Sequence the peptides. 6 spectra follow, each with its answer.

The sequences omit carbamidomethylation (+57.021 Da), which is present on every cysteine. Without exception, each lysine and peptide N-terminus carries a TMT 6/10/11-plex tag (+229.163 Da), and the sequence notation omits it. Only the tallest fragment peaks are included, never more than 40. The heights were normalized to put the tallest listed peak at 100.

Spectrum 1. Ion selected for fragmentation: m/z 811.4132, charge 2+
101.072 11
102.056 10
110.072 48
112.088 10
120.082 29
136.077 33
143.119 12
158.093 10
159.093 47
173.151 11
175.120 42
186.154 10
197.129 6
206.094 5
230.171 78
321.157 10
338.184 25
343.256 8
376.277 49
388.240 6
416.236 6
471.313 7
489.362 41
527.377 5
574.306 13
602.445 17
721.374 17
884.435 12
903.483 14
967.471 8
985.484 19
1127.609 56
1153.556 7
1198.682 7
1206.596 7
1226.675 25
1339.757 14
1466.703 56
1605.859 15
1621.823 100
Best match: GESAFYTWLYR
Certainty: near certain, 99%
PTMs: only the fixed ones
Error: -1.3 ppm
Explained intensity: 54%
Cleavages seen: 7 of 10
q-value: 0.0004
Observed mass: 1620.812 Da
Marked peaks:
ion	m/z
E immonium	102.056
R-NH3 immonium	112.088
F immonium	120.082
Y immonium	136.077
y1-NH3	158.093
W immonium	159.093
y1	175.120
tag ion	230.171
y2-NH3	321.157
y2	338.184
a2	388.240
b2	416.236
b4	574.306
b5	721.374
b6	884.435
b7-H2O	967.471
b7	985.484
b8-H2O	1153.556
y9	1206.596
precursor	1621.823

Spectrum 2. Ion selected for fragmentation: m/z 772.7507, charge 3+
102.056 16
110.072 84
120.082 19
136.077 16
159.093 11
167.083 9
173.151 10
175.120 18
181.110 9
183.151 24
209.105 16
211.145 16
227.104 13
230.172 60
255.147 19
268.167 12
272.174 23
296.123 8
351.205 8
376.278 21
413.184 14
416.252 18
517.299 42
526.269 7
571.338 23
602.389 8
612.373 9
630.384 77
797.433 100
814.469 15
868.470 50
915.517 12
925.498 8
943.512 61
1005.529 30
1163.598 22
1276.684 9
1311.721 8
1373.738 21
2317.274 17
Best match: WTLPSEPLGTHAPEWLPR
Certainty: near certain, 99%
PTMs: only the fixed ones
Error: +1.6 ppm
Explained intensity: 89%
Cleavages seen: 13 of 17
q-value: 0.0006
Observed mass: 2315.230 Da
Marked peaks:
ion	m/z
E immonium	102.056
H immonium	110.072
W immonium	159.093
y1	175.120
int(HA-CO)	181.110
int(LP-CO)	183.151
int(HA)	209.105
int(LP)	211.145
int(EP)	227.104
tag ion	230.172
y2-NH3	255.147
int(PLG)	268.167
y2	272.174
int(PEW)	413.184
b1	416.252
b2	517.299
int(PEWL)	526.269
y4	571.338
a3	602.389
b3-H2O	612.373
b3	630.384
y6	797.433
b5	814.469
y7	868.470
a6	915.517
b6-H2O	925.498
b6	943.512
y8	1005.529
y10	1163.598
y11	1276.684
b10	1311.721
y12	1373.738

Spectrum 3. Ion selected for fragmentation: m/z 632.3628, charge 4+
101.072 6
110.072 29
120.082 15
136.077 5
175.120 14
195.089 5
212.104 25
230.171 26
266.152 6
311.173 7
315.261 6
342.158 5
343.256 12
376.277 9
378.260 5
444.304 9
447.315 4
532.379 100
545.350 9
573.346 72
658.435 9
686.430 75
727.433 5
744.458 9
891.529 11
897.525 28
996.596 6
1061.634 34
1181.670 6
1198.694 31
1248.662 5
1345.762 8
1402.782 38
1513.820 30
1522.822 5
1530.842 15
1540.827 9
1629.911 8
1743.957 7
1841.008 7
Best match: ITELPNVQGFHGIFPDKR
Certainty: near certain, 99%
PTMs: only the fixed ones
Error: +2.4 ppm
Explained intensity: 94%
Cleavages seen: 16 of 17
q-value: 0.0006
Observed mass: 2525.422 Da
Marked peaks:
ion	m/z
Q immonium	101.072
H immonium	110.072
F immonium	120.082
y1	175.120
int(HG)	195.089
int(PN)	212.104
tag ion	230.171
int(PNV)	311.173
a1	315.261
int(GFH)	342.158
b1	343.256
b2	444.304
y2	532.379
a3	545.350
b3	573.346
a4	658.435
b4	686.430
y4-NH3	727.433
y4	744.458
y5	891.529
b6	897.525
b7	996.596
y7	1061.634
b9	1181.670
y8	1198.694
y9	1345.762
y10	1402.782
y11-NH3	1513.820
b12	1522.822
y11	1530.842
y12	1629.911
y13	1743.957
y14	1841.008

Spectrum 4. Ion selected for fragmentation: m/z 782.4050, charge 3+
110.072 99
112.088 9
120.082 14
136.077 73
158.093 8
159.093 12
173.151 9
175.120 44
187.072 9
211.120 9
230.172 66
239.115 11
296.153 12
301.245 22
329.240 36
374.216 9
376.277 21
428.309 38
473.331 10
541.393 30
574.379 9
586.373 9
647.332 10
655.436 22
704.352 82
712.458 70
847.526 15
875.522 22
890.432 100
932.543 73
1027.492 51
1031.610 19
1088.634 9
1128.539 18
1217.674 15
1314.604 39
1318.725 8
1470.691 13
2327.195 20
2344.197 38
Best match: VVLNGYGVGETHWGCLAQR
Certainty: near certain, 99%
PTMs: only the fixed ones
Error: -0.7 ppm
Explained intensity: 88%
Cleavages seen: 16 of 18
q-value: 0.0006
Observed mass: 2344.193 Da
Marked peaks:
ion	m/z
H immonium	110.072
R-NH3 immonium	112.088
Y immonium	136.077
y1-NH3	158.093
W immonium	159.093
y1	175.120
int(GE)	187.072
int(TH-CO)	211.120
tag ion	230.172
int(TH)	239.115
a1	301.245
b1	329.240
y3	374.216
b2	428.309
b3	541.393
y5	647.332
b4	655.436
y6	704.352
b5	712.458
a6	847.526
b6	875.522
y7	890.432
b7	932.543
y8	1027.492
b8	1031.610
b9	1088.634
y9	1128.539
b10	1217.674
y11	1314.604
b11	1318.725
y13	1470.691

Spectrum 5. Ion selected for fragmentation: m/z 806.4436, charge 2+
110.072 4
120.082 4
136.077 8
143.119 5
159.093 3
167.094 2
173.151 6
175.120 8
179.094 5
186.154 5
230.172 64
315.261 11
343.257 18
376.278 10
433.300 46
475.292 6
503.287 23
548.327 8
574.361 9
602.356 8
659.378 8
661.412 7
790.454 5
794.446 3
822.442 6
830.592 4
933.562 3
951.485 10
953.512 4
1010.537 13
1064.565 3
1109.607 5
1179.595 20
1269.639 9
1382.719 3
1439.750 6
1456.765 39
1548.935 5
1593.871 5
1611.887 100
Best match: LCVGYELDGK
Certainty: near certain, 99%
PTMs: only the fixed ones
Error: -1.1 ppm
Explained intensity: 79%
Cleavages seen: 9 of 9
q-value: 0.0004
Observed mass: 1610.873 Da
Marked peaks:
ion	m/z
Y immonium	136.077
tag ion	230.172
a1	315.261
b1	343.257
y1	376.278
y2	433.300
a2	475.292
b2	503.287
y3	548.327
a3	574.361
b3	602.356
b4	659.378
y4	661.412
y5	790.454
a5	794.446
b5	822.442
b6	951.485
y6	953.512
y7	1010.537
b7	1064.565
y8	1109.607
b8	1179.595
y9	1269.639
precursor	1611.887

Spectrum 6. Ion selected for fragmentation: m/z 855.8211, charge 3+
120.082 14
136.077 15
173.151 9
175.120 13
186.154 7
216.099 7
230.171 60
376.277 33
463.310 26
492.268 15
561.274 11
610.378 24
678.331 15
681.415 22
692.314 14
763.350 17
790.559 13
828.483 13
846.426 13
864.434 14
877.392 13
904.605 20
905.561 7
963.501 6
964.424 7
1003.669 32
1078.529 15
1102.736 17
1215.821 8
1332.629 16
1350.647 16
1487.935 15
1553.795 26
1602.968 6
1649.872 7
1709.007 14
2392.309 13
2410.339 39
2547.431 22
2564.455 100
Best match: FDGEVSVDGNTLVVNGKK
Certainty: near certain, 99%
PTMs: only the fixed ones
Error: -0.1 ppm
Explained intensity: 43%
Cleavages seen: 11 of 17
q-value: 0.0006
Observed mass: 2564.441 Da
Marked peaks:
ion	m/z
F immonium	120.082
tag ion	230.171
y1	376.277
b2	492.268
b4	678.331
y3	790.559
b6-H2O	846.426
b6	864.434
y4	904.605
b7	963.501
y5	1003.669
b8	1078.529
y6	1102.736
y7	1215.821
b11-H2O	1332.629
b11	1350.647
y10	1487.935
y11	1602.968

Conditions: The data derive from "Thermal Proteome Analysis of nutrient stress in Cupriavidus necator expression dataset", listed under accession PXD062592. The specimen is from Cupriavidus necator H16. Digestion of the proteins employed trypsin. The spectra were recorded on Q Exactive. Charge deconvolution was applied to those fragments whose charge was readable.